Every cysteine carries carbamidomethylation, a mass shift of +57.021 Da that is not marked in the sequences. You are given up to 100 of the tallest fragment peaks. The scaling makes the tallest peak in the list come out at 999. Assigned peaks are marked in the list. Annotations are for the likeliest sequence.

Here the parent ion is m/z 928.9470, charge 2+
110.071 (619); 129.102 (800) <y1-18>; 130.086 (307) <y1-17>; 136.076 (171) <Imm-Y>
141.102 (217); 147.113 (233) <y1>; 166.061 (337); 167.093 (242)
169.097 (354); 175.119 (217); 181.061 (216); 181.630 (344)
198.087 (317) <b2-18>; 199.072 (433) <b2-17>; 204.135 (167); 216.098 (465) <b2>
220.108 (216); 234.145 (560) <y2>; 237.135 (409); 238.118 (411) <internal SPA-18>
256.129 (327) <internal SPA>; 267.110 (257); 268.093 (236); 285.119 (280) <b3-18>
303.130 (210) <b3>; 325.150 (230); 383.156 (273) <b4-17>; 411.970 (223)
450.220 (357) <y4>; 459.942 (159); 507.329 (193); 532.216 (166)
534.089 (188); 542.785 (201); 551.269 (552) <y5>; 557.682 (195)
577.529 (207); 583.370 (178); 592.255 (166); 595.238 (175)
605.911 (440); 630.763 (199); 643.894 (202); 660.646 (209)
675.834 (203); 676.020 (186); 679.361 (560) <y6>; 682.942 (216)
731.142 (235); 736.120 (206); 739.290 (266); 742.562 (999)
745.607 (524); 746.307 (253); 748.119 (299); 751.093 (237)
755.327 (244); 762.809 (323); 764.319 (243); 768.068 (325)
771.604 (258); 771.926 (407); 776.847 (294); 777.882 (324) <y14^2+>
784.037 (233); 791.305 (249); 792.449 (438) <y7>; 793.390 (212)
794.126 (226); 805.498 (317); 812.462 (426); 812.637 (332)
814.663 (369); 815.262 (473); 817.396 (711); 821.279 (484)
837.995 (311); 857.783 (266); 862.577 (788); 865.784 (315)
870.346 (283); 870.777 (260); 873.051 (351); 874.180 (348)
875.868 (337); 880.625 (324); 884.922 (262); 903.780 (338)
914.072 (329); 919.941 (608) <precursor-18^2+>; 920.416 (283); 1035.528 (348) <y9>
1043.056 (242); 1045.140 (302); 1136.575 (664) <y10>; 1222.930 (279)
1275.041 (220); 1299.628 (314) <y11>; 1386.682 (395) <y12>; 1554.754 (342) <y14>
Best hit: QSSPASYTNELKTSESK 99%
Modified residues: none
Chemical formula: C77H125N21O32
Precursor mass error: -0.3 ppm
Share of listed intensity explained: 30%
Bond coverage: 12 of 16
Source protein: LIM domain and actin-binding protein 1 (Lima1, Q9ERG0)
Protein positions: 281-297
Protein's organism: Mus musculus
Precursor neutral mass: 1855.879 Da

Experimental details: The sample analysed here came from Mus musculus. Experimental condition: material: keratinocytes; genotype: Cre-inducible TurboID-MAP3K1 transgenic. The peptides come from proteins digested with trypsin. MS instrument: Orbitrap Eclipse | fragmentation: HCD.